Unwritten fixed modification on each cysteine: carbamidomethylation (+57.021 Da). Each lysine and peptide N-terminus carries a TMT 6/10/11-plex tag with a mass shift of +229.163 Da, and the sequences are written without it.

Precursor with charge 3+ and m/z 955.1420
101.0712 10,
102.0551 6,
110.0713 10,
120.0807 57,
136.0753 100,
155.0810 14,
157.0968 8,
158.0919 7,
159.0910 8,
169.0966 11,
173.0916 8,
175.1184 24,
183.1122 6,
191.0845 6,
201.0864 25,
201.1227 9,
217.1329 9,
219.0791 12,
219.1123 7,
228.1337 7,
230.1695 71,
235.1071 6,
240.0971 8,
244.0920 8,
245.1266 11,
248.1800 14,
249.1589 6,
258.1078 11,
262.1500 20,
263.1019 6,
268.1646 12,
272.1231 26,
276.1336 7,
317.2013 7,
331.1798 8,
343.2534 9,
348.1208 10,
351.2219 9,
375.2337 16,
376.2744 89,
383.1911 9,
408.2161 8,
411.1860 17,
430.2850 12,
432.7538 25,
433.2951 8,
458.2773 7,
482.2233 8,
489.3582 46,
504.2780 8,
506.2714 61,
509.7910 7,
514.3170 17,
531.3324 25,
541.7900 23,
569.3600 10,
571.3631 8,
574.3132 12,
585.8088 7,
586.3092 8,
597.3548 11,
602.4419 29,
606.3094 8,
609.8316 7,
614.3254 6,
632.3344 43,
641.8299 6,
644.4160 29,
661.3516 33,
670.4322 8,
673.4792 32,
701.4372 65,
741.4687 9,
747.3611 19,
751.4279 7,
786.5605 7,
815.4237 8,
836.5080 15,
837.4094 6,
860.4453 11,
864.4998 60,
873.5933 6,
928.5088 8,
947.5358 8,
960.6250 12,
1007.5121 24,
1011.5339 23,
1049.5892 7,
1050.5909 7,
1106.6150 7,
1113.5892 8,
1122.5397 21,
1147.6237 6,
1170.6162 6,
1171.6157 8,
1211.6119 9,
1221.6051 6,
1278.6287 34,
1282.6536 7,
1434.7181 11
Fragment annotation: 175.1184 y(1) +R, 262.1500 y(2) +S, 375.2337 y(3) +L, 504.2780 y(4) +E, 632.3344 y(5) +Q, 747.3611 y(6) +D, 860.4453 y(7) +I, 1007.5121 y(8) +F, 1122.5397 y(9) +D, 1221.6051 y(10) +V, 1278.6287 y(11) +G, 1434.7181 y(13) +GV, 317.2013 b(1) +S, 430.2850 b(2) +L, 531.3324 b(3) +T, 644.4160 b(4) +L, 701.4372 b(5) +G, 864.4998 b(6) +Y, 1011.5339 b(7) +M(ox), 1211.6119 b(9) +AE, 1282.6536 b(10) +A, 158.0919 y(1)-NH3, 245.1266 y(2)-NH3, 614.3254 y(5)-H2O, 947.5358 b(7)-CH4SO, 1147.6237 b(9)-CH4SO, 836.5080 a(6), 272.1231 internal AEA, 276.1336 internal AFG, 348.1208 internal M(ox)AE, 101.0712 Q immonium, 102.0551 E immonium, 120.0807 F immonium, 136.0753 Y immonium, 230.1695 cleaved tag
Ranked matches:
1. SLTLGYM(ox)AEAFGVGVDFIDQELSR 90%
PTMs: oxidation on M7; Molecular formula: C125[13C]4H200N29[15N]O41S; Share of listed intensity explained: 49%; Backbone bonds with an ion: 21 of 23; Protein match: 26S proteasome non-ATPase regulatory subunit 6 (Psmd6, Q99JI4); Location: 313-336; Protein's organism: Mus musculus; Observed mass: 2862.404 Da

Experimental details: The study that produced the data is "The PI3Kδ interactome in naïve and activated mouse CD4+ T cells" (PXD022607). Source species: Mus musculus. Sample details: material: CD4+ T cell blasts; extract: streptavidin affinity purification; mixed: p110δ-AviTag vs control pull-down, unstimulated vs TCR-stimulated. Enzymatic digestion was performed using trypsin. Tandem mass spectra were obtained on Q Exactive Plus by means of HCD fragmentation.